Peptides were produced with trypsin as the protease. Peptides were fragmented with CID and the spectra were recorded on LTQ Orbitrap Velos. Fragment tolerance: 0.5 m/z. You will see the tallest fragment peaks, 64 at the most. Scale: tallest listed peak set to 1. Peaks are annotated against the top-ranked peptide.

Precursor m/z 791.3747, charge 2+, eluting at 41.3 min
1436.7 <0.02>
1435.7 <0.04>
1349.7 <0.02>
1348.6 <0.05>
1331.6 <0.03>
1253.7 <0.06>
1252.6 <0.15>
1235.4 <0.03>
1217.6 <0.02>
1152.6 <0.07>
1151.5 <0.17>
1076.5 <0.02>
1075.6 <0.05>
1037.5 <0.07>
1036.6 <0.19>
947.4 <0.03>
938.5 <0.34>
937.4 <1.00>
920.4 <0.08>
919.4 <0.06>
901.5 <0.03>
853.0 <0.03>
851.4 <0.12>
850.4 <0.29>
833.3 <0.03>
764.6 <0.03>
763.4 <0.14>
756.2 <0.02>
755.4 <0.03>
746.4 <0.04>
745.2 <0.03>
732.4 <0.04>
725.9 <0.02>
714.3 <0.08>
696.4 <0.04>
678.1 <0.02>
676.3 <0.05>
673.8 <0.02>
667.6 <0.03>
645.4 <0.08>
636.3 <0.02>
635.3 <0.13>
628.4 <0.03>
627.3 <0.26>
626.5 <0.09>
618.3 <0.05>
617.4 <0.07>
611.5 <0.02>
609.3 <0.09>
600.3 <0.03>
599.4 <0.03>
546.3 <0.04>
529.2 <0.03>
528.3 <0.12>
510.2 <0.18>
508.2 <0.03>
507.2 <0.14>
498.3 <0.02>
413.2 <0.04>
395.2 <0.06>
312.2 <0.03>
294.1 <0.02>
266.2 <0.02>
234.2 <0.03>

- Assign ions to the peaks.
  234.2 → y2
507.2 → y4
635.3 → y5
763.4 → y6
850.4 → y7
937.4 → y8
1036.6 → y9
1151.5 → y10
1252.6 → y11
676.3 → y12²⁺
546.3 → b5
645.4 → b6
732.4 → b7
947.4 → b9
1075.6 → b10
1235.4 → b11
1348.6 → b12
746.4 → y6-NH3
833.3 → y7-NH3
920.4 → y8-NH3
312.2 → b3-H2O
413.2 → b4-H2O
528.3 → b5-H2O
627.3 → b6-H2O
714.3 → b7-H2O
1217.6 → b11-H2O
1331.6 → b12-NH3
508.2 → y4+i
628.4 → b6-H2O+i
636.3 → y5+i
764.6 → y6+i
851.4 → y7+i
938.5 → y8+i
1037.5 → y9+i
1076.5 → b10+i
1152.6 → y10+i
1253.7 → y11+i
1349.7 → b12+i

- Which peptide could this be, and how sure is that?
  ETVTDVSSQQC[Carbamidomethyl]LSK - 99%

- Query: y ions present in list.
  y2, y4, y5, y6, y7, y8, y9, y10, y11 and y12.

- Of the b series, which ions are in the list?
  b5, b6, b7, b9, b10, b11 and b12.

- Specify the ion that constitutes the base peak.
  The peak at m/z 937.4 is the ion y8, which here means the last 8 residues (SSQQCLSK), charge 1+.

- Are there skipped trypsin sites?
  None.